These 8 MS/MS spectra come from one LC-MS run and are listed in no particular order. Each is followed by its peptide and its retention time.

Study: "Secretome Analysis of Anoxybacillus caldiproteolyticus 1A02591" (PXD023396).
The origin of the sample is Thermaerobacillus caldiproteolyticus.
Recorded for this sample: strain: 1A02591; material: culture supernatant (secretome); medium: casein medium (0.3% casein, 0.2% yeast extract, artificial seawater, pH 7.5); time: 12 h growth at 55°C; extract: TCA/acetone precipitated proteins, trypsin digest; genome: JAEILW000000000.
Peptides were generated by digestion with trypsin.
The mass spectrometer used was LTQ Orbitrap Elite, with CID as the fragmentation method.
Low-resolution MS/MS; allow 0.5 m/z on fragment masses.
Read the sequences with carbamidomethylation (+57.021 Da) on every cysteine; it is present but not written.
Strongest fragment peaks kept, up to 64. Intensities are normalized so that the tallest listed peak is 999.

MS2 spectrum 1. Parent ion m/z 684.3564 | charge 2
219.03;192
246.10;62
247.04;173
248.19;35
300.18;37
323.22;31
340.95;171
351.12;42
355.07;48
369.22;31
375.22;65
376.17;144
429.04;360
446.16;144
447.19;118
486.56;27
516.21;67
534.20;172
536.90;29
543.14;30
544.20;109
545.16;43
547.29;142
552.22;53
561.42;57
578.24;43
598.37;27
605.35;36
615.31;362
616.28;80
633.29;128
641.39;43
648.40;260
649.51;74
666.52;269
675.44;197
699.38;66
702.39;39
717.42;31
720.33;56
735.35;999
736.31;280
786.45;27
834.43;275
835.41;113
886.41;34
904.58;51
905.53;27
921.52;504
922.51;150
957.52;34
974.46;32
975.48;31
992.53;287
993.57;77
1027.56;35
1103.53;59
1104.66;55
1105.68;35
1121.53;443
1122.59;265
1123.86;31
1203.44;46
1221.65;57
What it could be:
1. FVEASVSTTAEVK - near certain
Ion assignments: a2 (219.03); y2 (246.10); b2 (247.04); y3 (375.22); b3 (376.17); b4-H2O (429.04); y4 (446.16); b4 (447.19); b5-H2O (516.21); b5 (534.20); y5 (547.29); y11++ (561.42); a6 (605.35); b6-H2O (615.31); b6-H2O M+1 (616.28); b6 (633.29); y6 (648.40); y6 M+1 (649.51); prec-H2O++ (675.44); b7-H2O (702.39); y7-H2O (717.42); b7 (720.33); y7 (735.35); y7 M+1 (736.31); y8 (834.43); y8 M+1 (835.41); y9 (921.52); y10-H2O (974.46); y10 (992.53); y11-H2O (1103.53); y11 (1121.53); b12 (1221.65)
Retention time: 52.3 min

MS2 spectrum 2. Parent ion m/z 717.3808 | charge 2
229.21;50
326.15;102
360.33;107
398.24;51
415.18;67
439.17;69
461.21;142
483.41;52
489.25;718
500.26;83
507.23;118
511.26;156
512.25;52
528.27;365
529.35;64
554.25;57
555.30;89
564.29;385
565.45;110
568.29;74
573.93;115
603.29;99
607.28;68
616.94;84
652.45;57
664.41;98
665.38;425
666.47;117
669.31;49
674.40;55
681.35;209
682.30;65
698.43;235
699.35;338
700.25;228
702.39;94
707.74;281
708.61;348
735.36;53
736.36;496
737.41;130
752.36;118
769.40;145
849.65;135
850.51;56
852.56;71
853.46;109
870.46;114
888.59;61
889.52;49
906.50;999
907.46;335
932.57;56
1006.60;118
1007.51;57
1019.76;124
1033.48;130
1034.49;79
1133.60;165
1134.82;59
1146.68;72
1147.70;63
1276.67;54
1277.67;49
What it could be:
1. SNVNIGLATGFQGR - near certain
Ion assignments: y3 (360.33); b4-NH3 (398.24); b4 (415.18); y4-H2O (489.25); a5 (500.26); y4 (507.23); b5-NH3 (511.26); b5-NH3 M+1 (512.25); b5 (528.27); b5 M+1 (529.35); y5 (564.29); y5 M+1 (565.45); b6-NH3 (568.29); y12++ (616.94); y6 (665.38); y6 M+1 (666.47); b7-NH3 (681.35); b7-NH3 M+1 (682.30); b7 (698.43); prec-H2O++ (708.61); y7 (736.36); y7 M+1 (737.41); b8-NH3 (752.36); b8 (769.40); y8 (849.65); y8 M+1 (850.51); b9-H2O (852.56); b9-NH3 (853.46); b9 (870.46); y9-H2O (888.59); y9 (906.50); y9 M+1 (907.46); y10 (1019.76); y11 (1133.60)
Retention time: 75.4 min

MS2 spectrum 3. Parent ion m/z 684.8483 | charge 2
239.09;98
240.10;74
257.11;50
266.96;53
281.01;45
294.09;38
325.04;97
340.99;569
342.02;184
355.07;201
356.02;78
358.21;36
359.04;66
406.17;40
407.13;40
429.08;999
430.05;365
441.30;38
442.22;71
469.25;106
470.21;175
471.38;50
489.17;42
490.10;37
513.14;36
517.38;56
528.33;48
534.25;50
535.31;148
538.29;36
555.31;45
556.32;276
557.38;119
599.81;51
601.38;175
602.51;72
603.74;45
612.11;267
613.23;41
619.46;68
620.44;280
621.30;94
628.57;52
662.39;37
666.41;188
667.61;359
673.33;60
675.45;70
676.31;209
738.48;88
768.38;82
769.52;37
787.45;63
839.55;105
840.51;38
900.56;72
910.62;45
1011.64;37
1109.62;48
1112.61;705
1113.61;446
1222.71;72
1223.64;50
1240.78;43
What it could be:
1. KQPDLNWENPK - near certain
Ion assignments: b2-H2O (239.09); b2 (257.11); y3 (358.21); a4 (441.30); b4 (469.25); y4-NH3 (470.21); y4-NH3 M+1 (471.38); b10++ or y10-H2O++ (612.11); y5 (673.33); y6 (787.45); y7 (900.56); b8 (1011.64); y9 (1112.61); y9 M+1 (1113.61); y10 (1240.78)
Retention time: 46.6 min

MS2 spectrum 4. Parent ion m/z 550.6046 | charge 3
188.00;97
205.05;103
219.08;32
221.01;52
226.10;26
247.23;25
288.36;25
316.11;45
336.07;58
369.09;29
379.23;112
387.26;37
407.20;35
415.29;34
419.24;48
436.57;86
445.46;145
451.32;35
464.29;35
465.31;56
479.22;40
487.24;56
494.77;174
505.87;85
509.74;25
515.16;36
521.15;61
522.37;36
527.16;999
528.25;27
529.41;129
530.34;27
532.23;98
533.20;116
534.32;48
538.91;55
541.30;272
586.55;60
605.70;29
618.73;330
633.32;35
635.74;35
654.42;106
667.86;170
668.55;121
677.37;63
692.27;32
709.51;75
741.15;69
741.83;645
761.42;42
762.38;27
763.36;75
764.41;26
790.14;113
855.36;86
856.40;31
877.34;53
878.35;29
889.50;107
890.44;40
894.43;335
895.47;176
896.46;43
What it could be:
1. APFVM[Oxidation]AKPDEEFPR - near certain
Ion assignments: b3 (316.11); b4 (415.29); y3 (419.24); y7++ (445.46); b9++ (487.24); y12+++ (494.77); y13+++ (527.16); y10++ (618.73); b6 (633.32); y11++ (667.86); y5 (677.37); y12++ (741.83); b7 (761.42); b7 M+1 (762.38); y13++ (790.14); y7 (889.50); y7 M+1 (890.44)
Retention time: 61.3 min

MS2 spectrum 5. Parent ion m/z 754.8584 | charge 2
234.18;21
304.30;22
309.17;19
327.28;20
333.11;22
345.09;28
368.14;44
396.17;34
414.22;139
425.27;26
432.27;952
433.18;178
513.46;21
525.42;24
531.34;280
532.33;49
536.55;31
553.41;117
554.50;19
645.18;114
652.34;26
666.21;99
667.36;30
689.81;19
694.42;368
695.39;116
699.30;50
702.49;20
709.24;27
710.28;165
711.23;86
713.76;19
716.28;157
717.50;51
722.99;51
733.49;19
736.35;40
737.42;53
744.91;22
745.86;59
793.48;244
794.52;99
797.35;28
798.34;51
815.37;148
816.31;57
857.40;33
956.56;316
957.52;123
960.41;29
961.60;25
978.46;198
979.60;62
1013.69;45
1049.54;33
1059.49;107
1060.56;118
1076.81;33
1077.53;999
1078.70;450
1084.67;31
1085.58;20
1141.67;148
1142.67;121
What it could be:
1. GYM[Oxidation]GQYVYVPTSK - near certain
Ion assignments: y2 (234.18); b3 (368.14); y4-H2O (414.22); b4 (425.27); y4 (432.27); y4 M+1 (433.18); y5 (531.34); y5 M+1 (532.33); b5 (553.41); b5 M+1 (554.50); y11++ (645.18); y6 (694.42); y6 M+1 (695.39); b6-NH3 (699.30); b6 (716.28); prec-H2O++ (745.86); y7 (793.48); y7 M+1 (794.52); b7-H2O (797.35); b7-NH3 (798.34); b7 (815.37); b7 M+1 (816.31); y8 (956.56); y8 M+1 (957.52); b8-H2O (960.41); b8 (978.46); b8 M+1 (979.60); a9 (1049.54); b9-H2O (1059.49); b9-NH3 (1060.56); b9 (1077.53); b9 M+1 (1078.70); y9 (1084.67); y9 M+1 (1085.58); y10 (1141.67); y10 M+1 (1142.67)
Retention time: 60.1 min

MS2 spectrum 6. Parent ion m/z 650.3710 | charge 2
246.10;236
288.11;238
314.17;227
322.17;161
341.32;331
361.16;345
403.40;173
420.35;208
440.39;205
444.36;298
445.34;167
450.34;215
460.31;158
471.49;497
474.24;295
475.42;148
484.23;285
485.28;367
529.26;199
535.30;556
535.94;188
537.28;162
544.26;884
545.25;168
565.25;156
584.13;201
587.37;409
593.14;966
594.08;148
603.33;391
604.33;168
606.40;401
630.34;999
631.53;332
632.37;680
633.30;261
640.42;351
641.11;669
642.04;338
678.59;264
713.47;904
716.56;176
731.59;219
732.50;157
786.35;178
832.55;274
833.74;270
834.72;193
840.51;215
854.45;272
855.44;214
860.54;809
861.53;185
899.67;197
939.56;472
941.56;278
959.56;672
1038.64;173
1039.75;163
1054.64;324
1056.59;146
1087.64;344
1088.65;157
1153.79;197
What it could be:
1. VIQVM[Oxidation]GPVVDVK - near certain
Ion assignments: y2 (246.10); b3 (341.32); y3 (361.16); b4 (440.39); y4 (460.31); y10++ (544.26); b5 (587.37); prec-H2O++ (641.11); y7 (713.47); b8 (840.51); y8 (860.54); y8 M+1 (861.53); b9 (939.56); y9-H2O (941.56); y9 (959.56); b10 (1054.64); y10 (1087.64); y10 M+1 (1088.65); b11 (1153.79)
Retention time: 70.4 min

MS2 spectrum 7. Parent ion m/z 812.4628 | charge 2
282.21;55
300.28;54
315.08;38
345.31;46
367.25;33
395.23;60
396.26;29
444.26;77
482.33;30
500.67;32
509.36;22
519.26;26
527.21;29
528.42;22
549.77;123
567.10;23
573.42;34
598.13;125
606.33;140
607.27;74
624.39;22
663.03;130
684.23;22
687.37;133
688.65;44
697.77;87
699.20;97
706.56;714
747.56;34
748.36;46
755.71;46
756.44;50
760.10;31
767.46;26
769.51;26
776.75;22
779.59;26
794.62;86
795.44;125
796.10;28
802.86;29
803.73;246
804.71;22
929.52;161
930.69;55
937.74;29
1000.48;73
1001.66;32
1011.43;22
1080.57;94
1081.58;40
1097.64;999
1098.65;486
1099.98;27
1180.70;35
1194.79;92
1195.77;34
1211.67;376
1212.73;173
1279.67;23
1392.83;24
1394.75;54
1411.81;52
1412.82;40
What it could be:
1. IVSINPANKNEVIGR - near certain
Ion assignments: b3-H2O (282.21); b3 (300.28); y3 (345.31); b4-H2O (395.23); y4 (444.26); b5-H2O (509.36); b5 (527.21); y10++ (549.77); y5 (573.42); b6-H2O (606.33); b6 (624.39); y12++ (663.03); y6 (687.37); y13++ (706.56); prec-H2O++ (803.73); y8 (929.52); y8 M+1 (930.69); y9 (1000.48); y9 M+1 (1001.66); y10-NH3 (1080.57); y10-NH3 M+1 (1081.58); y10 (1097.64); y10 M+1 (1098.65); b11 (1180.70); y11 (1211.67); y11 M+1 (1212.73); b12 (1279.67); b13 (1392.83); y13-NH3 (1394.75); y13 (1411.81); y13 M+1 (1412.82)
Retention time: 55.6 min

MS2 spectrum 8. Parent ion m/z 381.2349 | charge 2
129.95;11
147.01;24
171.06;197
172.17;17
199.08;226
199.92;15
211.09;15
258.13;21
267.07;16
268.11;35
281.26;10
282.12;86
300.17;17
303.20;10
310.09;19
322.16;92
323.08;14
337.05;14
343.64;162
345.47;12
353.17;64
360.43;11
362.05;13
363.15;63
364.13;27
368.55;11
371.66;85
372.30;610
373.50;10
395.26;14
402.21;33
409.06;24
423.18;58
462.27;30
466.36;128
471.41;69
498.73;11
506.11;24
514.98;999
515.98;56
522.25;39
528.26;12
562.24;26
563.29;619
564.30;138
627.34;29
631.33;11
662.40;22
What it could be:
1. VVTAMLK - very likely
Ion assignments: y1 (147.01); a2 (171.06); b2 (199.08); b3-H2O or y5++ (282.12); b4-H2O (353.17); prec-H2O++ (372.30); y4 (462.27); y5 (563.29); y5 M+1 (564.30); y6 (662.40)
Retention time: 48.0 min